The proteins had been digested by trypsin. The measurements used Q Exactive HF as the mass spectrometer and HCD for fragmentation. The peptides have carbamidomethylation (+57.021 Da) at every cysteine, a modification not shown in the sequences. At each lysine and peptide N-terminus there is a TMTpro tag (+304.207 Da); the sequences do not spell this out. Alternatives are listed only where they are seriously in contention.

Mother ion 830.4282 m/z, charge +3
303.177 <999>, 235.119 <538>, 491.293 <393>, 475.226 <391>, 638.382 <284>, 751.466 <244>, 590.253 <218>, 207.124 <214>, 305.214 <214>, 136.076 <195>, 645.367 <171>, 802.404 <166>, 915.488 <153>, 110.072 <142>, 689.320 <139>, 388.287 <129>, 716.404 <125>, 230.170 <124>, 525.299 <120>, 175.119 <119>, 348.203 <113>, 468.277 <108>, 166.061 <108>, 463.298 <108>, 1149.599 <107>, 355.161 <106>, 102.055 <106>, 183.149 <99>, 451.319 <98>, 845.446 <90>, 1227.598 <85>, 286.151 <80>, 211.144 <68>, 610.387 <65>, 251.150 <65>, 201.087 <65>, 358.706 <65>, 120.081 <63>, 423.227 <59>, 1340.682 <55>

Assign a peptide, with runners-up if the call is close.
YGLLCGSDGLPHLIVN[Deamidated]GDQR [near certain, 99%]

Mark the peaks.
y1 at 175.119, y2 at 303.177, y4 at 475.226, y5 at 590.253, y6 at 689.320, y7 at 802.404, y8 at 915.488, y10 at 1149.599, b1 at 468.277, b2 at 525.299, b3 at 638.382, b4 at 751.466, b9 at 1227.598, b10 at 1340.682, y2-NH3 at 286.151, a3 at 610.387, internal LP-CO at 183.149, internal PH-CO at 207.124, internal LP at 211.144, internal PH at 235.119, internal HL at 251.150, internal LPH at 348.203, internal HLIV at 463.298, H immonium at 110.072, Y immonium at 136.076, cleaved tag at 305.214

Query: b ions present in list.
b1, b2, b3, b4, b9 and b10.

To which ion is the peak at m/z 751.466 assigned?
For m/z 751.466, the assignment is b4: the first 4 residues (YGLL), charge 1+.